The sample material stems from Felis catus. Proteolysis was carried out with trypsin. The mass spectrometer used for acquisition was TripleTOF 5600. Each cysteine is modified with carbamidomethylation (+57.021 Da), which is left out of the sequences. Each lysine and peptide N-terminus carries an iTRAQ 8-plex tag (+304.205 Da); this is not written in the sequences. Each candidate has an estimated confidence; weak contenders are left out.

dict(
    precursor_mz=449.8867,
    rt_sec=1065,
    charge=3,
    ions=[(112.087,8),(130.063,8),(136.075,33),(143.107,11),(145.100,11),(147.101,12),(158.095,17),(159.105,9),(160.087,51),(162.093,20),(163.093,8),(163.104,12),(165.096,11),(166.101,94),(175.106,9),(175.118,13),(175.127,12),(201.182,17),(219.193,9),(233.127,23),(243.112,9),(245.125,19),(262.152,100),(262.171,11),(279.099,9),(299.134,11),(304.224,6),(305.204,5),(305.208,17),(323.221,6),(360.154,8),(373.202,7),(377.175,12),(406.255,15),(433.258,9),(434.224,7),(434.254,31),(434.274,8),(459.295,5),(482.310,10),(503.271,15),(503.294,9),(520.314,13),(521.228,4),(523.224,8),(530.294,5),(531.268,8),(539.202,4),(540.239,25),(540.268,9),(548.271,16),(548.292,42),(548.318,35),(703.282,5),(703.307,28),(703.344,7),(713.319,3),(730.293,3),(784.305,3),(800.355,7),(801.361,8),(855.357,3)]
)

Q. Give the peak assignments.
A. y1 (175.118), y2 (262.152), y3 (377.175), y4 (540.239), y5 (703.307), y6 (800.355), b1 (434.254), b2 (548.292), y1-NH3 (158.095), y2-NH3 (245.125), y3-NH3 (360.154), y4-NH3 (523.224), b2-H2O (530.294), b2-NH3 (531.268), a1 (406.255), imm. R-NH3 (112.087), imm. Y (136.075)

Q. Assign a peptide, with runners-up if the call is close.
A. ENPYYDSR
Reliability: firm

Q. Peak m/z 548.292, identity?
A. m/z 548.292 represents b2, namely the first 2 residues (EN), charge 1+.